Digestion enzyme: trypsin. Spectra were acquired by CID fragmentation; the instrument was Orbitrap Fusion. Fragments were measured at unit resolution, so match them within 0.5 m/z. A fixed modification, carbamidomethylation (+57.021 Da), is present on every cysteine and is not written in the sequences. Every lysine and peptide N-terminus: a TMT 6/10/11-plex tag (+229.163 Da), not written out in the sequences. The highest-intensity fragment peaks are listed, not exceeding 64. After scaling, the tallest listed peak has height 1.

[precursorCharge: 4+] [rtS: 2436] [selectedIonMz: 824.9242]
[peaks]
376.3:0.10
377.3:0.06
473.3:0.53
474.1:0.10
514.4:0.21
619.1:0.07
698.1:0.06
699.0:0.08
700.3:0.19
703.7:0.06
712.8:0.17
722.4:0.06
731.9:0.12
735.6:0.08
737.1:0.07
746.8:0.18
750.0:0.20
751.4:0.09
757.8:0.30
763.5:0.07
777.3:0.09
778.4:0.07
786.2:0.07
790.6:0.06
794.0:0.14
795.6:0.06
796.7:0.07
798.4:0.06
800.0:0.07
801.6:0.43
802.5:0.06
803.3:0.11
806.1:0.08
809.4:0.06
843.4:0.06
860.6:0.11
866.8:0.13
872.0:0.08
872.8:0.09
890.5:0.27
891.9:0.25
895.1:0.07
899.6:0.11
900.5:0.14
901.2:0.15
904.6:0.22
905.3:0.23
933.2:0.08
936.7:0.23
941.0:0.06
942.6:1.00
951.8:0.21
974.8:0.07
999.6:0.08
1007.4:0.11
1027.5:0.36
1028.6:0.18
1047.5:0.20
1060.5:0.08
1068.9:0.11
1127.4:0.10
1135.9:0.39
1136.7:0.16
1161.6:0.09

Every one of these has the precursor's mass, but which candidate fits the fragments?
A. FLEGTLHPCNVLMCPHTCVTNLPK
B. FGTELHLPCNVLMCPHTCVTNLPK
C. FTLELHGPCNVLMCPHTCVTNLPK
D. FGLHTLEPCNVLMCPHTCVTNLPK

A, i.e. FLEGTLHPCNVLMCPHTCVTNLPK.

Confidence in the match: 0.99
Fragment assignments:
m/z 942.6: b_14-H2O++ or b_22+++
m/z 473.3: y_2
m/z 801.6: y_5
m/z 1135.9: y_17++
m/z 1027.5: b_7
m/z 757.8: y_17+++
m/z 890.5: b_6
m/z 904.6: b_21+++
m/z 951.8: b_14++
m/z 514.4: b_7++
m/z 700.3: y_4
m/z 1028.6: b_7 13C
m/z 712.8: b_16+++
m/z 900.5: y_6 or y_13++
m/z 1007.4: y_15++
m/z 1068.9: b_16++
m/z 803.3: y_18+++
m/z 474.1: y_2 13C
m/z 376.3: y_1
m/z 777.3: b_5
m/z 1161.6: y_8
m/z 806.1: b_12++
m/z 1060.5: y_7
m/z 802.5: y_5 13C
m/z 941.0: y_14-H2O++